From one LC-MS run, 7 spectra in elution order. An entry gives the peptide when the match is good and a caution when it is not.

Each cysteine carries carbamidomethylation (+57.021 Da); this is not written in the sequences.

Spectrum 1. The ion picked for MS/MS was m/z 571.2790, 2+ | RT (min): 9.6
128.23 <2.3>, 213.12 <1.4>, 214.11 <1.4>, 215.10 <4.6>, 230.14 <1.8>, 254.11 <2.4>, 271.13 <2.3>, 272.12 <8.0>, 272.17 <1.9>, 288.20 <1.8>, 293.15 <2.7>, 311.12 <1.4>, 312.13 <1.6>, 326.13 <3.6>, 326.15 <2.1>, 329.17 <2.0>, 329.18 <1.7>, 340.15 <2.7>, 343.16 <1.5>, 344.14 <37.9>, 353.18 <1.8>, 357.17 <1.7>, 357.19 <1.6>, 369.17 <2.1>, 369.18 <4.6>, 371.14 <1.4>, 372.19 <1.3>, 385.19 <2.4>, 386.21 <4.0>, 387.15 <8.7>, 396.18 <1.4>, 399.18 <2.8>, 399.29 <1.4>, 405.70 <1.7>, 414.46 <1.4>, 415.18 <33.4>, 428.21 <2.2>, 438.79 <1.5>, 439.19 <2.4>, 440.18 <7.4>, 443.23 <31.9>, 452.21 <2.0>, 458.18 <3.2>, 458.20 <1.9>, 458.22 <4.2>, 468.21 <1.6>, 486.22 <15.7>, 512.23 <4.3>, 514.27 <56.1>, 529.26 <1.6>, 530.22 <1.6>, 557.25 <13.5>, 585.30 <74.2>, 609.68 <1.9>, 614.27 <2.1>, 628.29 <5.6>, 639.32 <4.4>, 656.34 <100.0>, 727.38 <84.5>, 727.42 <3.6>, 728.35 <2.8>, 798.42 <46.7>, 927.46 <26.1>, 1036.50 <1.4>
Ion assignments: no ion series assigned
Top hit: unassigned

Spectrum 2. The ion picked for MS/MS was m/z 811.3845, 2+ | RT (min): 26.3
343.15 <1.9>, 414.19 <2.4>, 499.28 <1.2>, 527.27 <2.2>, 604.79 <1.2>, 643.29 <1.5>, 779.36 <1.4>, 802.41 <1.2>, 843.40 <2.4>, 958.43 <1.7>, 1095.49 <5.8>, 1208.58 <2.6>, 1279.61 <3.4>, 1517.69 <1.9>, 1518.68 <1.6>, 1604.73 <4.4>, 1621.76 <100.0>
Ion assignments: 643.29 y(5)+, 843.40 y(7)+, 958.43 y(8)+, 1095.49 y(9)+, 1208.58 y(10)+, 604.79 y(10)++, 1279.61 y(11)+, 343.15 b(3)+, 414.19 b(4)+, 527.27 b(5)+, 779.36 b(7)+, 499.28 a(5)+, 1621.76 precursor+
Top hit: NLDAIHDTVHEMAR
Chance of being right: 0.90
Runners-up: none in contention
Elemental formula: C67H108N22O23S
Backbone bonds with an ion: 6 of 13
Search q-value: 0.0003

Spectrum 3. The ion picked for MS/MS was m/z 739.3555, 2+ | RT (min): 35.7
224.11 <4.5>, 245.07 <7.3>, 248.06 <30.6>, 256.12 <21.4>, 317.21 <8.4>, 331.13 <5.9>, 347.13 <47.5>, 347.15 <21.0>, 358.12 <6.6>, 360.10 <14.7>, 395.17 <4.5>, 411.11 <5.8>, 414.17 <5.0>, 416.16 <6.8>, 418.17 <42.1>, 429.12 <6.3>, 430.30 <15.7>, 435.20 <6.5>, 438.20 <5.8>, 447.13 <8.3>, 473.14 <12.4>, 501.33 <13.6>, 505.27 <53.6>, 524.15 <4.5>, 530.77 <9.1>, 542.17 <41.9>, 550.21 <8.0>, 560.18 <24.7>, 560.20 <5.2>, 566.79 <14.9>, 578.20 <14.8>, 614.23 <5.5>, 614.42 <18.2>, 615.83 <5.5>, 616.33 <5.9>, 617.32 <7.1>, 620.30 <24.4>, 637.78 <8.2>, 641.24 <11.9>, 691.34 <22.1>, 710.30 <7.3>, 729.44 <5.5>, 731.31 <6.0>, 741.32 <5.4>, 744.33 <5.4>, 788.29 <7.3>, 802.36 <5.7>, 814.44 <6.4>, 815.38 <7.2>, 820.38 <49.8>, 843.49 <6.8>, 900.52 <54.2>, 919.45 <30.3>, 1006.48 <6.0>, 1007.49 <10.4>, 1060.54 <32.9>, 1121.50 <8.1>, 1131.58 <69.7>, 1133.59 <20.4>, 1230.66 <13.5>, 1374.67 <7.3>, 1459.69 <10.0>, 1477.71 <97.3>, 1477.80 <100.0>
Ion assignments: no ion series assigned
Top hit: not identified

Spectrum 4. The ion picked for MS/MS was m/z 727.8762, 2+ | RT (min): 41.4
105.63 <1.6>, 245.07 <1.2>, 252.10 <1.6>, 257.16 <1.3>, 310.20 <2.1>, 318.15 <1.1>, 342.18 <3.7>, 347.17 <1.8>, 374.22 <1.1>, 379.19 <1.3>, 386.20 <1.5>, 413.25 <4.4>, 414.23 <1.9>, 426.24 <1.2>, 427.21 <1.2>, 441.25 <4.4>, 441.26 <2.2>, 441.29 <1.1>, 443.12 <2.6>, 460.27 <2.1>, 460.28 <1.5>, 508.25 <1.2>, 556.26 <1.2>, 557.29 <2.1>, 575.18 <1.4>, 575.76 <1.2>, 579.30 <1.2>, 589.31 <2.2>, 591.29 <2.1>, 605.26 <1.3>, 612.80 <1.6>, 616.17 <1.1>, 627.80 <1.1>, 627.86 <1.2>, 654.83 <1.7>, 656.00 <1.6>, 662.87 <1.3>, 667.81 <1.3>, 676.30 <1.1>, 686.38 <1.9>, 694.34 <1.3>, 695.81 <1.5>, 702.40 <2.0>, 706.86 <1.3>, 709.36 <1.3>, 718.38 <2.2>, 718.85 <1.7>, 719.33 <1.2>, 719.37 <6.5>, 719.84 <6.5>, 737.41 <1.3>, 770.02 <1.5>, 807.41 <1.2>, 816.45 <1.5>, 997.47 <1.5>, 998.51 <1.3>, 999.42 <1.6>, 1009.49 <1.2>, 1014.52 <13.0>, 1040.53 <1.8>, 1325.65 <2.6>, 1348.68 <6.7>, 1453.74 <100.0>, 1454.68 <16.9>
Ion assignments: no ion series assigned
Top hit: no confident match

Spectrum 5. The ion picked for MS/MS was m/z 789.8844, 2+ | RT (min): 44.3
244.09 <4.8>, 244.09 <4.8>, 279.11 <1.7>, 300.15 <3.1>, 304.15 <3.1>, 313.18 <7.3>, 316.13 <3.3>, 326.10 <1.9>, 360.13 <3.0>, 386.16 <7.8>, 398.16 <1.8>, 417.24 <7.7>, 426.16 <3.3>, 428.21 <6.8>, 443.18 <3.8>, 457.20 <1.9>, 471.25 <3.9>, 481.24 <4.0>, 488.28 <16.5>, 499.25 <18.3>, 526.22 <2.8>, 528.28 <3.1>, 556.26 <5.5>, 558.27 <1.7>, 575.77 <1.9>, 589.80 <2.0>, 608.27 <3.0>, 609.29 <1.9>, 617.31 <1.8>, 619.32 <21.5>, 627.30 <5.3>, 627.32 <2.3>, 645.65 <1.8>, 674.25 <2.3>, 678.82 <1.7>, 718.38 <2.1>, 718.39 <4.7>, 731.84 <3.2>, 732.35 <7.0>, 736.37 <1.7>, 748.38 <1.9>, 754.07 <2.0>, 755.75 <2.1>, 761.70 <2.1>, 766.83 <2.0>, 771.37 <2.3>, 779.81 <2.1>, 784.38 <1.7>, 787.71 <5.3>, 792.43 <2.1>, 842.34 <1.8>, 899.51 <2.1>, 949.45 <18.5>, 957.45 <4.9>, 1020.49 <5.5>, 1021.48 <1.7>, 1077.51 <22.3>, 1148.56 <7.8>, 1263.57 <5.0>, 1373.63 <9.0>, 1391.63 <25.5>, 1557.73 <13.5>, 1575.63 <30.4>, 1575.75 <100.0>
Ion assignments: 417.24 y(3)+, 488.28 y(4)+, 619.32 y(5)+, 718.39 y(6)+, 949.45 y(8)+, 1020.49 y(9)+, 1077.51 y(10)+, 1148.56 y(11)+, 1263.57 y(12)+, 1391.63 y(13)+, 731.84 y(14)++, 313.18 b(3)+, 428.21 b(4)+, 499.25 b(5)+, 556.26 b(6)+, 627.30 b(7)+, 957.45 b(10)+, 471.25 y(4)-NH3+, 1373.63 y(13)-H2O+, 481.24 b(5)-H2O+, 609.29 b(7)-H2O+, 528.28 a(6)+, 1575.75 precursor+, 244.09 int QD, 360.13 int AGAC, 386.16 int AQDA
Top hit: IAQDAGACAVMALER at M+3
Chance of being right: 0.99
Runners-up: none in contention
Elemental formula: C64H110N20O22S2
Backbone bonds with an ion: 11 of 14
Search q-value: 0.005

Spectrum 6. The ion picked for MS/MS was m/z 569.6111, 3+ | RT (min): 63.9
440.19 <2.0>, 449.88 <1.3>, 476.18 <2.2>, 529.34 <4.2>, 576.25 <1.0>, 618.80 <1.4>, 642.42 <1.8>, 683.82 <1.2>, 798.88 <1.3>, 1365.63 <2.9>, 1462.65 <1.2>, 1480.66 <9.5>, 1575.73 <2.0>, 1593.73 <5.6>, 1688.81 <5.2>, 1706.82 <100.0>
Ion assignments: 529.34 y(5)+, 642.42 y(6)+, 618.80 y(12)++, 1365.63 y(13)+, 1480.66 y(14)+, 1593.73 y(15)+, 1462.65 y(14)-H2O+, 1575.73 y(15)-H2O+, 1706.82 precursor+
Top hit: LLDEAQAGDNIGALLR + a calcium ion in place of two protons (+37.947 Da) (site open)
Chance of being right: 0.40
Runners-up: none in contention

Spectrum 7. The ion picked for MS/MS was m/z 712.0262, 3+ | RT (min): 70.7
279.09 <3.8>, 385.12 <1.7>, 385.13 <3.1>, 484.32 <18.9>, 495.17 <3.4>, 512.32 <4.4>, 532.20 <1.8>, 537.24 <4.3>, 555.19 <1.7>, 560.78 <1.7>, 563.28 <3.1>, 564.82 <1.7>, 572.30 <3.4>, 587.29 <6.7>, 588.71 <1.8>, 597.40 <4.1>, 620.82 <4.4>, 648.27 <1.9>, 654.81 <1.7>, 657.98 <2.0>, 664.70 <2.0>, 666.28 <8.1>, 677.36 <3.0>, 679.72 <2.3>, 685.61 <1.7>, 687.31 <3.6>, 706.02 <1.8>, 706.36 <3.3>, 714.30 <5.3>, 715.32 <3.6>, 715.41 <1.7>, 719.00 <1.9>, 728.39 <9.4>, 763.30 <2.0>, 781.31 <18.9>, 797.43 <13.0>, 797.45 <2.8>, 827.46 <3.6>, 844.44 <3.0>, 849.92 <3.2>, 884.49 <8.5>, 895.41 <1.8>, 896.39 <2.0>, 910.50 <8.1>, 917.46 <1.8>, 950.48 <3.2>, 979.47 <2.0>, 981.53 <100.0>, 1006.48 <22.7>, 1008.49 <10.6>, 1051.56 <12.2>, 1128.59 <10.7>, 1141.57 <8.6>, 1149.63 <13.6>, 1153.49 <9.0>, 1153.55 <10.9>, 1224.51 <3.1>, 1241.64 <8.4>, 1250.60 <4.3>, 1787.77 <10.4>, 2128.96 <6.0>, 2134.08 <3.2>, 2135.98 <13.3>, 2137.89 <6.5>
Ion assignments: 484.32 y(4)+, 597.40 y(5)+, 827.46 y(7)+, 884.49 y(8)+, 981.53 y(9)+, 1128.59 y(10)+, 512.32 b(4)+, 728.39 b(6)+, 1006.48 b(8)+, 1153.55 b(9)+, 1250.60 b(10)+, 706.02 precursor-H2O+++, 706.36 precursor-NH3+++, 2134.08 precursor+, 385.13 int PGDD, 495.17 int SEYD
Top hit: RELLSEYDFPGDDIPVIR
Chance of being right: 0.90
Runners-up: none in contention
Elemental formula: C96H148N24O31
Backbone bonds with an ion: 8 of 17
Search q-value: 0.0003

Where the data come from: The proteins were cleaved with trypsin.